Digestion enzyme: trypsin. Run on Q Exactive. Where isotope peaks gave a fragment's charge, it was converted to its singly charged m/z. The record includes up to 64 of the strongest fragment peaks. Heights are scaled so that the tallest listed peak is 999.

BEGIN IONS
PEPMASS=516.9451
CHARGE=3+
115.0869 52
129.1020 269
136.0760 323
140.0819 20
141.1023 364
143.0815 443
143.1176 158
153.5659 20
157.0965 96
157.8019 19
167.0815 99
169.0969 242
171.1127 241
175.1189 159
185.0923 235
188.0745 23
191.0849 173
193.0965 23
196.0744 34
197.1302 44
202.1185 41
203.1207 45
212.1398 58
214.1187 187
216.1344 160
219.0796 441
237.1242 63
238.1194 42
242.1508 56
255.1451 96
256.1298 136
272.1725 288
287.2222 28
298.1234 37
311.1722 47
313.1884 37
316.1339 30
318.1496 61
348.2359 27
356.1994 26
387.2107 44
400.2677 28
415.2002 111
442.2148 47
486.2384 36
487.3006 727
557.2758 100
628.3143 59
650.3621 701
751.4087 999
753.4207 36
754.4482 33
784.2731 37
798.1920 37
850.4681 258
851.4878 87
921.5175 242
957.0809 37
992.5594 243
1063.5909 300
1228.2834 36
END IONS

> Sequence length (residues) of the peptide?
Residues: 15.

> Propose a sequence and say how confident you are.
APSMVAAAVTYSKPR (99%)

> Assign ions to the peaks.
- internal-AA-CO, 115.0869
- immonium Y, 136.0760
- a2, 141.1023
- internal-AA, 143.0815
- internal-VA-CO, 143.1176
- internal-PS-CO, 157.0965
- internal-PS-H2O, 167.0815
- b2, 169.0969
- internal-VA, 171.1127
- y1, 175.1189
- internal-PS, 185.0923
- internal-SM-CO, 191.0849
- internal-AAA, 214.1187
- internal-SK, 216.1344
- internal-SM, 219.0796
- b3-H2O, 238.1194
- internal-VAA, 242.1508
- y2-NH3, 255.1451
- b3, 256.1298
- y2, 272.1725
- internal-PSM-H2O, 298.1234
- internal-SKP, 313.1884
- internal-PSM, 316.1339
- internal-SMV, 318.1496
- y3, 400.2677
- internal-PSMV, 415.2002
- b5, 486.2384
- y4, 487.3006
- b6, 557.2758
- b7, 628.3143
- y5, 650.3621
- y6, 751.4087
- y8, 921.5175
- y9, 992.5594
- y10, 1063.5909

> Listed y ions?
y1, y2, y3, y4, y5, y6, y8, y9 and y10.

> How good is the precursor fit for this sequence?
Since the calculated m/z is 516.9449, the error works out to +0.3 ppm.